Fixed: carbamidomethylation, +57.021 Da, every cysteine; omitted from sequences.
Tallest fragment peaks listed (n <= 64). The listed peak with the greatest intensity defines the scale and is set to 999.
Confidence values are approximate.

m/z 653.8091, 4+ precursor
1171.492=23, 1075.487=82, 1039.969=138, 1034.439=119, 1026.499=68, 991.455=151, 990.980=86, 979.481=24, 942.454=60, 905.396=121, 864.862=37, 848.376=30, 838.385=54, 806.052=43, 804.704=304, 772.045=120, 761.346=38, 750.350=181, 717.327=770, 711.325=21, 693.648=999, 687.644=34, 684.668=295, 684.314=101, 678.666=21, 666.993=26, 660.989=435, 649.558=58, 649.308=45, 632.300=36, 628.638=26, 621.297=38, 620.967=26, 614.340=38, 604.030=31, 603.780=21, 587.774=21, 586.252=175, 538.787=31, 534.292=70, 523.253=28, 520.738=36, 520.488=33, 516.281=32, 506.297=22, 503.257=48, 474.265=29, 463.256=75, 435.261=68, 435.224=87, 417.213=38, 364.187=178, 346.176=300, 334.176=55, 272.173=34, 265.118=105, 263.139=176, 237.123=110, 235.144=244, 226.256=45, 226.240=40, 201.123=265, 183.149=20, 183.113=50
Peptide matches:
#1 VTYVAPPRPPS(+79.97)PVHEGSEEGSSPR, 99%
Mass error: +0.2 ppm
Explained intensity: 76%
Fragment annotation:
183.113  b2-H2O
201.123  b2
235.144  internal-YV-CO
237.123  internal-TY-CO
263.139  internal-YV
265.118  internal-TY
272.173  y2
334.176  internal-YVA
346.176  b3-H2O
364.187  b3
435.224  internal-TYVA
435.261  a4
463.256  b4
503.257  y5
506.297  a5
516.281  b5-H2O
534.292  b5
586.252  y11++
603.780  y22++++
604.030  y22++++ isotope
632.300  y6
649.308  p-H2O++++
649.558  p-NH3++++
684.314  y13++
693.648  y19+++
717.327  y20+++
750.350  y21+++
761.346  y7
804.704  y22+++
838.385  y23+++
848.376  y8
864.862  y16++
905.396  y9
942.454  y18-H3PO4++
1026.499  y20-H3PO4++
1034.439  y10
1039.969  y19++
1075.487  y20++
1171.492  y11

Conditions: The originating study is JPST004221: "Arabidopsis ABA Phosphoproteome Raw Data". The sample was prepared from Arabidopsis thaliana. Experimental condition: strain: Col-0; genotype: wild type; material: root; treatment: abscisic acid (ABA); dose: 50 µM; time: 0 min; extract: phosphopeptide enrichment (HAMMOC). The enzyme used for digestion was trypsin. Peptides were fragmented with HCD and the spectra were recorded on Q Exactive.